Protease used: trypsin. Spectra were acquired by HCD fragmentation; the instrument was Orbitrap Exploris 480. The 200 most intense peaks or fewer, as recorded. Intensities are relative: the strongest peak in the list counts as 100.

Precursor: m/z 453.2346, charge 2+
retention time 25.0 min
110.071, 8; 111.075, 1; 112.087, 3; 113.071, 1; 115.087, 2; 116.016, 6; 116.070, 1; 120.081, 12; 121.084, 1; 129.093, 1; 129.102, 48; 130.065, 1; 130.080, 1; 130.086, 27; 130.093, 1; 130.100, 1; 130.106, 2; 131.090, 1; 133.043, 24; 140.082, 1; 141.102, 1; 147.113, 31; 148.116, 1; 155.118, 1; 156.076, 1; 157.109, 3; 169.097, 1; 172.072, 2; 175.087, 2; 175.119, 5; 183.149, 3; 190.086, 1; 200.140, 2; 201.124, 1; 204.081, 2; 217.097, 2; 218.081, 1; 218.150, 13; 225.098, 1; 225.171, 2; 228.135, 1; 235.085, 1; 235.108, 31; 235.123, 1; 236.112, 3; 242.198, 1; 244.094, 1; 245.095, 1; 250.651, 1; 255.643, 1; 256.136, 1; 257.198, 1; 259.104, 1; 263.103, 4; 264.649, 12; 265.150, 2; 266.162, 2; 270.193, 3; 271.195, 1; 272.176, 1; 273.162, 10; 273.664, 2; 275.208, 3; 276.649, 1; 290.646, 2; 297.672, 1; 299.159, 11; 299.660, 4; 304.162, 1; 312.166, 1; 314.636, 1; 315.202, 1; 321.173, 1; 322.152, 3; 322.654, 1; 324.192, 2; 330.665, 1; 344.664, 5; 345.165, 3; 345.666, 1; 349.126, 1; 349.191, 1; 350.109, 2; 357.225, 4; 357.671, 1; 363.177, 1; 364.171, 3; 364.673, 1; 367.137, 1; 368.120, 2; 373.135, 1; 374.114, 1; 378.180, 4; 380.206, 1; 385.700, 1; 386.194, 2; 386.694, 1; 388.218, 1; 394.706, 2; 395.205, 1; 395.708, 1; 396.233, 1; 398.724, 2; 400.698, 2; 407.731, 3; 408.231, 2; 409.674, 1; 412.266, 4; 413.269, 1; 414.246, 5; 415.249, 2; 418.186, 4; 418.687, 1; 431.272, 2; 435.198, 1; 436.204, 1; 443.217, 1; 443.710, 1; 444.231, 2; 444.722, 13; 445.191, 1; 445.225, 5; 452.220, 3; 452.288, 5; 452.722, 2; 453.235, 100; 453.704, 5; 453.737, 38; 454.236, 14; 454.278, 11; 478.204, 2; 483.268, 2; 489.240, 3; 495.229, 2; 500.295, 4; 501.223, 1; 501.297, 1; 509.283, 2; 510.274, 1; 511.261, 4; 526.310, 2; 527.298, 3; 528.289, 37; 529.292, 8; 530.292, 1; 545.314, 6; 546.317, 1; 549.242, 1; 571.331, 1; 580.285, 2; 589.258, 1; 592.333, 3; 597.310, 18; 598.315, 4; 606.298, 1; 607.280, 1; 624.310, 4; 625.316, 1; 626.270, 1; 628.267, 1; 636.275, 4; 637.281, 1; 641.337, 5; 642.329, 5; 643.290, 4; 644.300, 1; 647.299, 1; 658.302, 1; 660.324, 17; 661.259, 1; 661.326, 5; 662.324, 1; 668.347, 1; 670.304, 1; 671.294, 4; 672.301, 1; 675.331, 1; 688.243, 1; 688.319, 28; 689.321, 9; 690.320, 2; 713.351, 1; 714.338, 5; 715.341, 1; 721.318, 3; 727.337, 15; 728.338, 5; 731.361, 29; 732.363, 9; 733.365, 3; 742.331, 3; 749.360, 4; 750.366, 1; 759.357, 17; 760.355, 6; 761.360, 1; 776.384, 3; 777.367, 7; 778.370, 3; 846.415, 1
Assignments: 147.113 = y1, 218.150 = y2, 378.180 = y3, 549.242 = y5, 636.275 = y6, 749.360 = y7, 270.193 = b2, 357.225 = b3, 414.246 = b4, 528.289 = b5, 264.649 = b5++, 688.319 = b6, 344.664 = b6++, 759.357 = b7, 129.102 = y1-H2O, 130.086 = y1-NH3, 200.140 = y2-H2O, 201.124 = y2-NH3, 396.233 = b4-H2O, 510.274 = b5-H2O, 511.261 = b5-NH3, 255.643 = b5-H2O++, 256.136 = b5-NH3++, 670.304 = b6-H2O, 671.294 = b6-NH3, 742.331 = b7-NH3, 242.198 = a2, 500.295 = a5, 660.324 = a6, 731.361 = a7, 444.231 = p-H2O++, 444.722 = p-NH3++, 453.235 = p++, 172.072 = internal GN, 259.104 = internal SGN, 112.087 = imm(R-NH3), 133.043 = imm(C(cam)), 148.116 = y1 isotope, 265.150 = b5++ isotope, 271.195 = b2 isotope, 345.165 = b6++ isotope, 345.666 = b6++ 2nd isotope, 415.249 = b4 isotope, 445.225 = p-NH3++ isotope, 453.737 = p++ isotope, 454.236 = p++ 2nd isotope, 501.297 = a5 isotope, 529.292 = b5 isotope, 530.292 = b5 2nd isotope, 637.281 = y6 isotope, 661.326 = a6 isotope, 662.324 = a6 2nd isotope, 672.301 = b6-NH3 isotope, 689.321 = b6 isotope, 690.320 = b6 2nd isotope, 732.363 = a7 isotope, 733.365 = a7 2nd isotope, 750.366 = y7 isotope, 760.355 = b7 isotope, 761.360 = b7 2nd isotope
Match: RISGNC(+57.02)AK
Chance of being right: 99%
Also possible: n/a
Molecular formula: C35H64N14O12S; Calculated monoisotopic mass: 904.4549 Da; Mass error: -0.3 ppm; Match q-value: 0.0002; Protein: Small ribosomal subunit protein bS18 (rpsR, A0A857DKI2); Residues: 51-58; Protein's organism: Dehalobacter restrictus; Order not fixed by the main ion series: none